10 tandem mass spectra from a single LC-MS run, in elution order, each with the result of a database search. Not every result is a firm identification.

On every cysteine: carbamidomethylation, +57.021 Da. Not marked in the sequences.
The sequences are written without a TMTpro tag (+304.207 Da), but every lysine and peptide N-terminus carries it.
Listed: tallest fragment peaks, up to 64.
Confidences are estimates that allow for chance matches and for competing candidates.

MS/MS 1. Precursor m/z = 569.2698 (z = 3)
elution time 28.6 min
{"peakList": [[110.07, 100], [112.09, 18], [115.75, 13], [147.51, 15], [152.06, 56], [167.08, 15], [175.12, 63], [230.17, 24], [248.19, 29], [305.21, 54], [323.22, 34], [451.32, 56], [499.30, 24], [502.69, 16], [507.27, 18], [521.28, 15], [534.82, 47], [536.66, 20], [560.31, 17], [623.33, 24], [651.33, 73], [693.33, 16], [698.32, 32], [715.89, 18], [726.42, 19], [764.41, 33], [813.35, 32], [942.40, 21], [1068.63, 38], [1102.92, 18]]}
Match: SDGSLEDGDDVHR [90%]
Modified residues: only the fixed ones
Calculated mass: 1704.7876 Da
Protein: Serine incorporator 1 (SERINC1, Q9NRX5)
Precursor neutral mass: 1704.788 Da
Fragment assignments: 110.07 is imm. H, 651.33 is b4, 175.12 is y1, 305.21 is intact tag, 764.41 is b5, 698.32 is y6, 813.35 is y7, 623.33 is a4, 507.27 is b2, 112.09 is imm. R-NH3

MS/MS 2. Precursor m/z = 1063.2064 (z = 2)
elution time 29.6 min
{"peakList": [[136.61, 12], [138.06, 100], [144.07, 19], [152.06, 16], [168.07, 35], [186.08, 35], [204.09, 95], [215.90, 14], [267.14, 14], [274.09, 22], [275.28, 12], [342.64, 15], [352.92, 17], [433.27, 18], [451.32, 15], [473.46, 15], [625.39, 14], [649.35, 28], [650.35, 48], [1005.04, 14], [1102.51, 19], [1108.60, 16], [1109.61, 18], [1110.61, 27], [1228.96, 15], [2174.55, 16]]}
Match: no peptide assigned
Precursor neutral mass: 2124.398 Da

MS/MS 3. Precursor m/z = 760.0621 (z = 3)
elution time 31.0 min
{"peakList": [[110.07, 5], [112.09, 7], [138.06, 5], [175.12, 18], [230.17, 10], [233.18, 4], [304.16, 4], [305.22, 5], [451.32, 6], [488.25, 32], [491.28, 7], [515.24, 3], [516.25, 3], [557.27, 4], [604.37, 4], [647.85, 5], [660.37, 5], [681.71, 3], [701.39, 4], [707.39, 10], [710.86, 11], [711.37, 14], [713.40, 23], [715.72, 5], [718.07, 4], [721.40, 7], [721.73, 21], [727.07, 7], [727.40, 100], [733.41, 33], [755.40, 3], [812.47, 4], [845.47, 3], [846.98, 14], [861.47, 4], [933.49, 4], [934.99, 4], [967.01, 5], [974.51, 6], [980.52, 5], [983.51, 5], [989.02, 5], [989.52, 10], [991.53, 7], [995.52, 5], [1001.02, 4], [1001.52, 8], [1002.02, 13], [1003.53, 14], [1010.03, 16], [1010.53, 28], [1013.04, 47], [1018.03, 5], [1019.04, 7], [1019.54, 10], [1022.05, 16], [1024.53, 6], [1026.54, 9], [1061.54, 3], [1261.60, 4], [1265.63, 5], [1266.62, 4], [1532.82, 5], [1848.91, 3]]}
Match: GELQESSRKS(ph)PSER [85%]; anything else [15%]
Modified residues: phosphorylation on S10
Calculated mass: 2277.1611 Da
Protein: Zinc finger protein 40 (HIVEP1, P15822)
Precursor neutral mass: 2277.164 Da
Fragment assignments: 727.40 is prec-H3PO4+++, 488.25 is y4, 175.12 is y1, 1003.53 is b13-H3PO4++, 846.98 is b10-H3PO4++, 491.28 is b2, 112.09 is imm. R-NH3, 305.22 is intact tag, 660.37 is y9-H3PO4++, 604.37 is b3, 304.16 is y2, 557.27 is y5-H3PO4, 861.47 is b5, 812.47 is b9++, 845.47 is y12-H3PO4++

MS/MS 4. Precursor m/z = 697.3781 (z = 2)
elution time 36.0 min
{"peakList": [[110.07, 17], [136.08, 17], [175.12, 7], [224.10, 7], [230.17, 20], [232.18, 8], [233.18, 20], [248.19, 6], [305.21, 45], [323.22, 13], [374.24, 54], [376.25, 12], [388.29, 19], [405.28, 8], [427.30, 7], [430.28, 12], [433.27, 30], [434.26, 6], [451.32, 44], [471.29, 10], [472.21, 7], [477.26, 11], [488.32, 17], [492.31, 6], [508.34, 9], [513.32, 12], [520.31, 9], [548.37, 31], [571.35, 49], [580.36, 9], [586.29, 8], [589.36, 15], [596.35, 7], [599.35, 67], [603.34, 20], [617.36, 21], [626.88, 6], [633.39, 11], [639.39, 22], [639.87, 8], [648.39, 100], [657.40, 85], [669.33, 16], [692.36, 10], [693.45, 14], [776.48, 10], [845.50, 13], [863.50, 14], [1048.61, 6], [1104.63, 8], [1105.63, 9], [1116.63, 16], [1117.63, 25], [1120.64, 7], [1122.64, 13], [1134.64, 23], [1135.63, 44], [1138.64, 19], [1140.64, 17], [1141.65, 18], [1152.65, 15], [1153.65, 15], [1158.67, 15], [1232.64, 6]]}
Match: none found
Precursor neutral mass: 1392.742 Da

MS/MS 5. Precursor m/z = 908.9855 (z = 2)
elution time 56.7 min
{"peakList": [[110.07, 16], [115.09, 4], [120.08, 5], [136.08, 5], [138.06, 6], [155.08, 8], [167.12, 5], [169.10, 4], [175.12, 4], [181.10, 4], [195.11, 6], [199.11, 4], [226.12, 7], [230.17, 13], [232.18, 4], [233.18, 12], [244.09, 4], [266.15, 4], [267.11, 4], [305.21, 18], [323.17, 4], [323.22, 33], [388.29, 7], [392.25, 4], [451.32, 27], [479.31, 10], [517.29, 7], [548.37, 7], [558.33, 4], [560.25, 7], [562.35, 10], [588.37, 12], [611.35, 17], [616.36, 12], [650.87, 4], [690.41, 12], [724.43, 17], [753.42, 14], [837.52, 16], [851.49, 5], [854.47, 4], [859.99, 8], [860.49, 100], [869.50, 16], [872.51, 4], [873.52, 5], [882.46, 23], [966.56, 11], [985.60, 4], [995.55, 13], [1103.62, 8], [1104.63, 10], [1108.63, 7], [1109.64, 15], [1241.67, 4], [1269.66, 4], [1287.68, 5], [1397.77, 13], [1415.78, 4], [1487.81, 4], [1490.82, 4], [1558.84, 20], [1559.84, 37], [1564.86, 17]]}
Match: no confident match
Precursor neutral mass: 1815.956 Da

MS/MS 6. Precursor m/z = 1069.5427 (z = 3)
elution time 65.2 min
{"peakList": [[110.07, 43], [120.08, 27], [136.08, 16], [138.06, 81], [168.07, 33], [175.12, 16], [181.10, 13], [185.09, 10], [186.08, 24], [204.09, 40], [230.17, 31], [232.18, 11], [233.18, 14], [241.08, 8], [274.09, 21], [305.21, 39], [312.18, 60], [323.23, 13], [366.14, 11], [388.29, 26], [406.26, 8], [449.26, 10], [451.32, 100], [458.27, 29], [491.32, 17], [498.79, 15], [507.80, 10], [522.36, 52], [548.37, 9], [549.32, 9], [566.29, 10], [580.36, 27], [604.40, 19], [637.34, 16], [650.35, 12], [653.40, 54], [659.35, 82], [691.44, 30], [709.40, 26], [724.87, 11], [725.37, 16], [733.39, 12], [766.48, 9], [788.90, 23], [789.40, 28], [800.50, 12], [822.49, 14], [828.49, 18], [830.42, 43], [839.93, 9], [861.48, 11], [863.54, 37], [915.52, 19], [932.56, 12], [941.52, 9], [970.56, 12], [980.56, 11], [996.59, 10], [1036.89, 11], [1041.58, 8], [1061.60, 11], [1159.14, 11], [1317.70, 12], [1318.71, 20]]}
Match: no peptide assigned
Precursor neutral mass: 3205.606 Da

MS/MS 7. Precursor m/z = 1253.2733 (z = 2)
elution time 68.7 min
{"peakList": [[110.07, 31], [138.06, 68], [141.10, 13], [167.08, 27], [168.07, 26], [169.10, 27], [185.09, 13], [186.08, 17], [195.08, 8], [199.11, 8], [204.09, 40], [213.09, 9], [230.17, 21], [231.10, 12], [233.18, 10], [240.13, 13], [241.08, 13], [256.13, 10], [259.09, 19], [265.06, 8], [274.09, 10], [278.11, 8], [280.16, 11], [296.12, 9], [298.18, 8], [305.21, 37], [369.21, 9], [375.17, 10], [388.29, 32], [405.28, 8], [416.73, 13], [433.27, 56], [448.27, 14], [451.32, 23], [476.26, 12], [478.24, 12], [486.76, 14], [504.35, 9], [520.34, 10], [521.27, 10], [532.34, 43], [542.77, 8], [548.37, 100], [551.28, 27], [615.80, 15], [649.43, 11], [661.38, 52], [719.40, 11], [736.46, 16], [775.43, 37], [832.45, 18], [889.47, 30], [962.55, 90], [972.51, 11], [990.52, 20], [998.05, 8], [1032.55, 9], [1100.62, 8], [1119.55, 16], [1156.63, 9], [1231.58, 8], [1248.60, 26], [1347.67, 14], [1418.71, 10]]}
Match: unknown
Precursor neutral mass: 2504.532 Da

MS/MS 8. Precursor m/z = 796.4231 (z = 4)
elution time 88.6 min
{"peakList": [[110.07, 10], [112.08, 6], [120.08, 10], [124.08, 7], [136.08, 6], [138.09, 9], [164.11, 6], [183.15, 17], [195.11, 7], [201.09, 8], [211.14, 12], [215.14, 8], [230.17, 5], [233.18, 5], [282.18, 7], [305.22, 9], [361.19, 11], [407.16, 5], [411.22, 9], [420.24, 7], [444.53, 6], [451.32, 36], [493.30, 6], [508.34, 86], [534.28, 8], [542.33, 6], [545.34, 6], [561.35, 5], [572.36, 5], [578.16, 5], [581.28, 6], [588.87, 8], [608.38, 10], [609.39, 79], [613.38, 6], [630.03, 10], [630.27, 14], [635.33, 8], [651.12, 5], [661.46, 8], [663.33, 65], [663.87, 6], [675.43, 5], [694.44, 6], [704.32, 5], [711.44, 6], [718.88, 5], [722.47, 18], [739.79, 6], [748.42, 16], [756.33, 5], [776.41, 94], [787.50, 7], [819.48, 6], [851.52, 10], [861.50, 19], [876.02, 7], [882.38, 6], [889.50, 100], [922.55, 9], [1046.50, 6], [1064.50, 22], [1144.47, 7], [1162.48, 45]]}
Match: DNELLPPPS(ph)PSLGSFDPLAELTGK [65%]; DNELLPPPSPS(ph)LGSFDPLAELTGK [15%]; DNELLPPPSPSLGS(ph)FDPLAELTGK [10%]
These differ only in where the modification sits.
Protein: TNFAIP3-interacting protein 1 (TNIP1, Q15025)
Precursor neutral mass: 3181.663 Da
Fragment assignments, assuming the first: 889.50 is b5, 776.41 is b4, 508.34 is y2, 609.39 is y3, 663.33 is b3, 451.32 is y1, 861.50 is a5, 722.47 is y4, 183.15 is internal LP-CO, 748.42 is a4, 211.14 is internal LP, 851.52 is y5, 120.08 is imm. F, 922.55 is y6, 411.22 is internal PLAE, 305.22 is intact tag, 635.33 is a3, 201.09 is internal AE, 534.28 is b2, 215.14 is internal LT, 282.18 is internal PLA, 420.24 is b1, 195.11 is internal PP, 407.16 is internal GSFD

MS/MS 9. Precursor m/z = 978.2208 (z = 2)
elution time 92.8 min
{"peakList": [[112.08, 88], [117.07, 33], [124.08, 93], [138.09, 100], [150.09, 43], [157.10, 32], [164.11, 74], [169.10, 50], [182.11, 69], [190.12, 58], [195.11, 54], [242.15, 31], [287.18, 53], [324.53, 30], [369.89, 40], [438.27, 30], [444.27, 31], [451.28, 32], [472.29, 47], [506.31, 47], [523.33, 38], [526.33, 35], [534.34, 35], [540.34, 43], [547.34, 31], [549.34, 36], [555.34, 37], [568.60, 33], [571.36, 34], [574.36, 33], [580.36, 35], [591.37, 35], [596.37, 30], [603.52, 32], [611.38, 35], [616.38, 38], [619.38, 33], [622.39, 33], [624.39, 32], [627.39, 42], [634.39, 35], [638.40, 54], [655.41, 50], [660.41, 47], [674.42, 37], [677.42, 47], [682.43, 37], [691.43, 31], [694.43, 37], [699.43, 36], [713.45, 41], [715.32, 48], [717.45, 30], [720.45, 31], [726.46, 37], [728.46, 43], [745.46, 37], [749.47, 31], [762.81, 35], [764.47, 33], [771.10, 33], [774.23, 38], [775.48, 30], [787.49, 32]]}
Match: unknown
Precursor neutral mass: 1954.427 Da

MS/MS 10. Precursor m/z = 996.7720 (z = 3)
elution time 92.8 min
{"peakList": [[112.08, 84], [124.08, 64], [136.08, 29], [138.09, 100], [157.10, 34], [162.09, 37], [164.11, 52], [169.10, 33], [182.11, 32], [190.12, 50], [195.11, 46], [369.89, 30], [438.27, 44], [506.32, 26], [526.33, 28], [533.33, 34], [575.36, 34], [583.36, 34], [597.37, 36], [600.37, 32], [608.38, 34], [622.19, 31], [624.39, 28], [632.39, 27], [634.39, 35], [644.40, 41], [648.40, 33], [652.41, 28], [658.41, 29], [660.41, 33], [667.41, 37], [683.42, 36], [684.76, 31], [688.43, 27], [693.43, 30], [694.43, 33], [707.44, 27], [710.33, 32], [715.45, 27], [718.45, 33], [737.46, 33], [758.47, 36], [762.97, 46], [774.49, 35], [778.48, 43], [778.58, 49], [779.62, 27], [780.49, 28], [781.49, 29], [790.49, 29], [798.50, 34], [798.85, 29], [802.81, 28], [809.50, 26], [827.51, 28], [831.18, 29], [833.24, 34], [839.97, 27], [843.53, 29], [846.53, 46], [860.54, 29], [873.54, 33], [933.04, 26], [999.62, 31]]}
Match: no reliable match
Precursor neutral mass: 2987.294 Da

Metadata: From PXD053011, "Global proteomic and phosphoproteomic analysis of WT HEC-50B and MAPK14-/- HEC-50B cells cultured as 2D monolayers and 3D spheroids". The origin of the sample is Homo sapiens. Conditions of this sample: strain: HEC-50B; material: cells; time: 12 days culture; extract: phosphopeptides (Fe-NTA enrichment); mixed conditions: wild type and MAPK14 knockout, 2D monolayer and 3D spheroid; fraction: 2. Digestion of the proteins employed trypsin. Setup: Orbitrap Exploris 480, HCD.